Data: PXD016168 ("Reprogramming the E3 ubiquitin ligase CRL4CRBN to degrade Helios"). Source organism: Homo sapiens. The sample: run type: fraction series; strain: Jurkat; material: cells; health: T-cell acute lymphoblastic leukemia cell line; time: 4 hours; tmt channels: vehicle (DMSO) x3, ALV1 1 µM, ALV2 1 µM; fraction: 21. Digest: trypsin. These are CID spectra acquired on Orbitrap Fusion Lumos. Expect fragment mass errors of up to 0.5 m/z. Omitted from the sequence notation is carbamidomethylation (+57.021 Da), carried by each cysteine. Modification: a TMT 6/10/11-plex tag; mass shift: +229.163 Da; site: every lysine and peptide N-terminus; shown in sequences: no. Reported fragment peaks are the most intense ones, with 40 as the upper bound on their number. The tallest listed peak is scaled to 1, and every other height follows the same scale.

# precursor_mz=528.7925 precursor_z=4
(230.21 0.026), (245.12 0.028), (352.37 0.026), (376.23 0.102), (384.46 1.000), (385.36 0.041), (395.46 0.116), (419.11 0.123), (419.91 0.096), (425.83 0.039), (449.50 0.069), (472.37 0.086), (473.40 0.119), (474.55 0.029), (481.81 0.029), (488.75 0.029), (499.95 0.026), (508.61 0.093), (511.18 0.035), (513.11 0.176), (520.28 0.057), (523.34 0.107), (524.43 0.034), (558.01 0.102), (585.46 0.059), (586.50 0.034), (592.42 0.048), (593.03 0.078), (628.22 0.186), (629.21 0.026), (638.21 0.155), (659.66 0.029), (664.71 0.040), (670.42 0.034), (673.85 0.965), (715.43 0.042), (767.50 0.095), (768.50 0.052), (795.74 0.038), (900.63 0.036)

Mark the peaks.
y1 376.23
y2 523.34
y3 670.42
y4 767.50
y4²⁺ 384.46
b5²⁺ 395.46
b7²⁺ 508.61
b8²⁺ 558.01
b9²⁺ 638.21
b10²⁺ 673.85
y4 13C 768.50

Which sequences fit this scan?
HHSTPLIVCAPM(ox)FK (confident)

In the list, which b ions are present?
b5, b7, b8, b9 and b10.

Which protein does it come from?
Translation initiation factor eIF2B subunit beta (EIF2B2, P49770), residues 260 to 273.

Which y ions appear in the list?
y1, y2, y3 and y4.

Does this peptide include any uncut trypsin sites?
No.